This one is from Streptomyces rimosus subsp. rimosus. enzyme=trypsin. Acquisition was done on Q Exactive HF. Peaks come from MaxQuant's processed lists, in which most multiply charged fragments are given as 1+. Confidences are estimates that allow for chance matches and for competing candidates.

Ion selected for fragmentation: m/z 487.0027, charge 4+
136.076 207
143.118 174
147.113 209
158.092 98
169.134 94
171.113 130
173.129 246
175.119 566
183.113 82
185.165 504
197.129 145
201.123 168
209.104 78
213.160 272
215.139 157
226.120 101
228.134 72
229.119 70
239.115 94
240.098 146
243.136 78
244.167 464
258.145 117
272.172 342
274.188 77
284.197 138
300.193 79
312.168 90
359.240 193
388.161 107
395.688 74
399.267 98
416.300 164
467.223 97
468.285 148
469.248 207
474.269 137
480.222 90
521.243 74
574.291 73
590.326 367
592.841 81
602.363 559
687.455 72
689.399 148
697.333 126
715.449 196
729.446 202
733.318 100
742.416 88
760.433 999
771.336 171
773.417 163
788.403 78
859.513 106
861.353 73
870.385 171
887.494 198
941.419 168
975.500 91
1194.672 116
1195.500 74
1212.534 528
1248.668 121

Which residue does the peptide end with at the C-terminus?
Lysine [K].

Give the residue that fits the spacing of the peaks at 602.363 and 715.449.
The gap amounts to 113.086; the matching residue is leucine or isoleucine (L/I) at residue mass 113.084.

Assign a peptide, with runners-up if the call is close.
QQIDEHHAVGDLDALRK (confidence 0.99)

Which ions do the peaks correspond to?
147.113 -> y1+; 416.300 -> y3+; 602.363 -> y5+; 715.449 -> y6+; 887.494 -> y8+; 1194.672 -> y11+; 788.403 -> y14++; 480.222 -> b8++; 399.267 -> y3-NH3+; 239.115 -> b2-H2O+; 240.098 -> b2-NH3+; 467.223 -> b4-H2O+; 870.385 -> b7-H2O+; 941.419 -> b8-H2O+; 521.243 -> b9-NH3++; 1212.534 -> b11-H2O+; 228.134 -> internal AVG

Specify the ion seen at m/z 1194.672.
For m/z 1194.672, the assignment is y11+: the last 11 residues (HAVGDLDALRK), charge 1+.

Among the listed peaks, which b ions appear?
b8.

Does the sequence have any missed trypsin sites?
1 in total, after R16.

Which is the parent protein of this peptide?
DUF349 domain-containing protein (SRIMR7_34255, A0ABY3ZBG8), residues 78 to 94.